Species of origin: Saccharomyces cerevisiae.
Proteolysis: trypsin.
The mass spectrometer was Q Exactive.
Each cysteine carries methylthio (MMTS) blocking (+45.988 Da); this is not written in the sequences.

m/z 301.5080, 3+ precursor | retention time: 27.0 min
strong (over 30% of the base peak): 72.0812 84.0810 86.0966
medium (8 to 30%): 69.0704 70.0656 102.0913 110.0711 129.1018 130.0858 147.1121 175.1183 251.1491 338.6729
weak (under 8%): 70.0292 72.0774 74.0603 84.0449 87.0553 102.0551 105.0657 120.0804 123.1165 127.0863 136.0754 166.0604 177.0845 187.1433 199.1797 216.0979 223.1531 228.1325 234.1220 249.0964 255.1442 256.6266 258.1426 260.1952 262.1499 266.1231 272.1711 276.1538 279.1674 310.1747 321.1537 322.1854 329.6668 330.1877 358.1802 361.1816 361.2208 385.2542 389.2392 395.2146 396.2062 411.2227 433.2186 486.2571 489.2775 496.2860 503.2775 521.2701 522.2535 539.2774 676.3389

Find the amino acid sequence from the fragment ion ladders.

With a charge of 3+, the precursor at m/z 301.5080 amounts to 901.502 Da as a neutral molecule.

The y ions, taken from the C-terminus, build up from water plus a proton (19.018):
y1 147.1121: +128.0943 = K
y2 310.1747: +163.0626 = Y
y3 411.2227: +101.0480 = T
y4 539.2774: +128.0547 = Q
y5 676.3389: +137.0615 = H
Whole peptide (MH+) minus the last y ion: 226.17 = a mass that would fit L/I + L/I

That gives [gap 226.17]HQTYK; these steps do not settle the rest.

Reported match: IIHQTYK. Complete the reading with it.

- II: calculated 226.168, observed 226.17
Calculated mass 901.502 Da; observed 901.502 Da.

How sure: 0.99
Explained peaks:
147.1121 y1+
74.0603 y1++
310.1747 y2+
411.2227 y3+
539.2774 y4+
676.3389 y5+
338.6729 y5++
395.2146 y6++
129.1018 y1-H2O+
130.0858 y1-NH3+
521.2701 y4-H2O+
522.2535 y4-NH3+
329.6668 y5-H2O++
199.1797 a2+
223.1531 internal IH-CO
251.1491 internal IH
266.1231 internal HQ
84.0449 Imm-Q-NH3
84.0810 Imm-K-NH3
86.0966 Imm-L/I
110.0711 Imm-H
136.0754 Imm-Y